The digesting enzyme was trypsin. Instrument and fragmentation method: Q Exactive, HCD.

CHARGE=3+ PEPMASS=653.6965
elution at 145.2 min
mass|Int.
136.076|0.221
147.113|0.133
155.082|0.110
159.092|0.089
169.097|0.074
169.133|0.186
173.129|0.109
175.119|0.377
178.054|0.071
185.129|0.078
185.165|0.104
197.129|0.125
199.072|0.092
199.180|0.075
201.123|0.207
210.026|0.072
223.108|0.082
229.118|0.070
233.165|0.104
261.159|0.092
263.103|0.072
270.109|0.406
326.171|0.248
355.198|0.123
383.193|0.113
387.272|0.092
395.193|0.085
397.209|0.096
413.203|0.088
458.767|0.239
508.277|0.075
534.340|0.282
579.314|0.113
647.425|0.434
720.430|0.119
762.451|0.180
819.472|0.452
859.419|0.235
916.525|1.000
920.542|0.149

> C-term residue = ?
Arginine (R)

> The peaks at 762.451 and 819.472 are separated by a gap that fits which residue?
The difference is 57.021, which corresponds to glycine (G), residue mass 57.021.

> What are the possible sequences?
{"APVESIFDALPGDIFVLR": "highly likely"}

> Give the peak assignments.
175.119 y1 | 387.272 y3 | 534.340 y4 | 647.425 y5 | 762.451 y6 | 819.472 y7 | 916.525 y8 | 458.767 y8(2+) | 169.097 b2 | 397.209 b4 | 859.419 b8 | 579.314 b6-H2O | 155.082 int(PG) | 169.133 int(PV-CO) | 173.129 int(SI-CO) | 185.129 int(AL) | 197.129 int(PV) | 201.123 int(SI) | 229.118 int(VE) | 233.165 int(IF-CO) | 261.159 int(IF) | 263.103 int(FD) | 270.109 int(PGD) | 326.171 int(PVE) | 383.193 int(LPGD) | 413.203 int(PVES)